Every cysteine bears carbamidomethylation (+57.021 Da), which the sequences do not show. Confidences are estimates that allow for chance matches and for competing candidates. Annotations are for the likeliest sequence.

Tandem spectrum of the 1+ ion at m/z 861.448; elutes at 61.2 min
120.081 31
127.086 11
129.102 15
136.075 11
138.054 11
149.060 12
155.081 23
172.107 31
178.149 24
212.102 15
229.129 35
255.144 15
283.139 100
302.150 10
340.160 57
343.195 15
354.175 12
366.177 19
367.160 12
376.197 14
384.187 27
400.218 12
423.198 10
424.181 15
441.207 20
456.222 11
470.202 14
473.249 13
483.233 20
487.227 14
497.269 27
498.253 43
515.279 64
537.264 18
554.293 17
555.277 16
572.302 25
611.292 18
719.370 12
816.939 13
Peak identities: 283.139 int. PGQ, 515.279 y5, 340.160 int. GPGQ, 498.253 y5-NH3, 120.081 F immonium, 497.269 y5-H2O, 384.187 int. PGQT, 572.302 y6, 483.233 b6-H2O, 611.292 b7-H2O, 554.293 y6-H2O, 555.277 y6-NH3, 343.195 y3-H2O, 212.102 int. GPG, 400.218 y4-H2O, 719.370 y7, 302.150 int. FGP
Proposed sequence: AAFGPGQTL (fairly confident, 90%)
PTMs: none
Calculated monoisotopic mass: 860.4392 Da
Explained intensity: 58%
Bonds covered: 3 of 8
Protein: Alpha-ketoglutarate-dependent dioxygenase alkB homolog 7, mitochondrial (ALKBH7, Q9BT30)
Protein positions: 95-103
Precursor neutral mass: 860.441 Da
Order not shown by the fragments: P5-L9

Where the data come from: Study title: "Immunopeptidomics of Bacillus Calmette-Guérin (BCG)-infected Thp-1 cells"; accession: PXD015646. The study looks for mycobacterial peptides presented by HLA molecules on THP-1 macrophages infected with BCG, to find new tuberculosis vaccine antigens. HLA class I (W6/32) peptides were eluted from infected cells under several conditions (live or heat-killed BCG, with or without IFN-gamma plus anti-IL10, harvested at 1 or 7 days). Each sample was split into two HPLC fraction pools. Experimental condition: organism: Homo sapiens infected with Mycobacterium bovis BCG; strain: THP-1; material: macrophage-like cells (PMA-differentiated); treatment: infection with BCG-GFP; extract: HLA class I-bound peptides (W6/32 immunoprecipitation); fraction: pooled odd HPLC fractions. The spectra come from peptides that were not subjected to protease digestion. Measured on Orbitrap Fusion Lumos.